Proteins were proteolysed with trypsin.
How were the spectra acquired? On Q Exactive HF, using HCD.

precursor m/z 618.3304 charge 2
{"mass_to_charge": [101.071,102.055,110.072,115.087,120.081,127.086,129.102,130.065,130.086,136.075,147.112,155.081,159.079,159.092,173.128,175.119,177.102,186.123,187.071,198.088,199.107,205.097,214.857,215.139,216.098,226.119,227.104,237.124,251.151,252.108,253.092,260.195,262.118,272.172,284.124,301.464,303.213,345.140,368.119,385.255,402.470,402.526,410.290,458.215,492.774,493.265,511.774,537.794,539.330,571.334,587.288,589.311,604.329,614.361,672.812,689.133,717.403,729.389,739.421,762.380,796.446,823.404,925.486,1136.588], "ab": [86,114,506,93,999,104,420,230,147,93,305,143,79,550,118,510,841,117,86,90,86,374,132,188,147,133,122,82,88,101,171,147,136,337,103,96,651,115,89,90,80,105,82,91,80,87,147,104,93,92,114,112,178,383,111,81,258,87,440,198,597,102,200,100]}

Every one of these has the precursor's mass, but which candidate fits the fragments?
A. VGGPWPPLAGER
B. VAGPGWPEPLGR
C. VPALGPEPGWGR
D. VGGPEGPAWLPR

Answer: D
Count of matched b and y ions: 5 for A, 2 for B, 2 for C and 9 for D.

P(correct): 0.99
Peaks accounted for: 102.055: Imm-E, 129.102: a(2), 159.092: Imm-W, 175.119: y(1), 186.123: a(3), 226.119: GPA internal, 272.172: y(2), 284.124: GPE internal, 385.255: y(3), 511.774: y(9)^2+, 571.334: y(4), 739.421: y(6), 796.446: y(7), 925.486: y(8), 1136.588: y(11)